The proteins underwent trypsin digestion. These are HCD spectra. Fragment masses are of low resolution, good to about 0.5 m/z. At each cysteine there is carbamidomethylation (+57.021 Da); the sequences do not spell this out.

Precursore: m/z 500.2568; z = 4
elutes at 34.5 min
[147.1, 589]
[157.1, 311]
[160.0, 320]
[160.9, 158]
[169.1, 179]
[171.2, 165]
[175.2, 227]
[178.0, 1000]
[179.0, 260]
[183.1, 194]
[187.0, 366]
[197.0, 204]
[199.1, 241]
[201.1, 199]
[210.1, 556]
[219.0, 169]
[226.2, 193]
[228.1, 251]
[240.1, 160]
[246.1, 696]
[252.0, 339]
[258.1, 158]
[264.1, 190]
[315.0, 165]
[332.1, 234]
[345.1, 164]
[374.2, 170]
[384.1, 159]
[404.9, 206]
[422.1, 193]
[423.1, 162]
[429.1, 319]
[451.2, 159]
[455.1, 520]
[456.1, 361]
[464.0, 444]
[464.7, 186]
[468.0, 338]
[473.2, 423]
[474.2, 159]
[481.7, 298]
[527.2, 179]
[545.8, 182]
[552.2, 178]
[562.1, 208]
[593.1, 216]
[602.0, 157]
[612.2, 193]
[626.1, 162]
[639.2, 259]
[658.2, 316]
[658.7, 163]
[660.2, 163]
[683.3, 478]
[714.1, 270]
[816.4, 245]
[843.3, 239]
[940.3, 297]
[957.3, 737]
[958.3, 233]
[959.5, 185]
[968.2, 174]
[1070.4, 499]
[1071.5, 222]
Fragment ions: 147.1 [y1 +K], 246.1 [y2 +V], 429.1 [y7++], 602.0 [y10++ +NCA], 658.2 [y11++ +L], 258.1 [b2 +KE], 187.0 [b3++ +N], 473.2 [b4 +T], 683.3 [b6 +PL], 1070.4 [b9 +LNC], 228.1 [y2-H2O], 240.1 [b2-H2O], 455.1 [b4-H2O], 552.2 [b5-H2O], 474.2 [b4 M+1], 1071.5 [b9 M+1]
Assignment: KENTPLLNCARPDQDVK (prob. 0.99)
Molecular formula: C83H140N26O29S; Intensity explained: 31%; Residues the ladder does not order: K1-E2, P5-L6, N8-C9, R11-D15